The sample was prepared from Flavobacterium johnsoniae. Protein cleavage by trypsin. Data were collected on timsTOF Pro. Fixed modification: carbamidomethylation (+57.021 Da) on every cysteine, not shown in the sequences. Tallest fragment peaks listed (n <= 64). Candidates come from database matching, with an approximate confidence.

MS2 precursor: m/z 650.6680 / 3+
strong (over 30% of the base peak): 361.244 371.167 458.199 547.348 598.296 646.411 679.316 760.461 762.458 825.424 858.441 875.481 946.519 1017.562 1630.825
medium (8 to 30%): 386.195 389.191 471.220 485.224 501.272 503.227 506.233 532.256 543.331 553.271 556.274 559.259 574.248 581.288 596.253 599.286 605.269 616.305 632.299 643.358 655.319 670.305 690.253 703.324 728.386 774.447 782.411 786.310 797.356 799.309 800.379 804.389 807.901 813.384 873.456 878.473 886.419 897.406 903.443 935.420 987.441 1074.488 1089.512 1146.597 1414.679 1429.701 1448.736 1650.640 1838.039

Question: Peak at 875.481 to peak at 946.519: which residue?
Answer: Subtraction gives 71.038, which matches the residue mass of alanine (A) (71.037).

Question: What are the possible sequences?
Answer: GMISLSTNEAADNVSVTLK (99%)

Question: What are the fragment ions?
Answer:
y3	361.244
b4	389.191
y5	547.348
y6	646.411
y7	760.461
b8	804.389
y8	875.481
y9	946.519
b10-NH3	987.441
y10	1017.562
y11	1146.597
y14	1448.736
y16-H2O	1630.825

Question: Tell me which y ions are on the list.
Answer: y3, y5, y6, y7, y8, y9, y10, y11 and y14.

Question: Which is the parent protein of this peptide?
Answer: Iron complex outermembrane recepter protein (SAMN05444388_11291, A0A1M5TY00), residues 31 to 49.

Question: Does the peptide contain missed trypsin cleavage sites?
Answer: None present.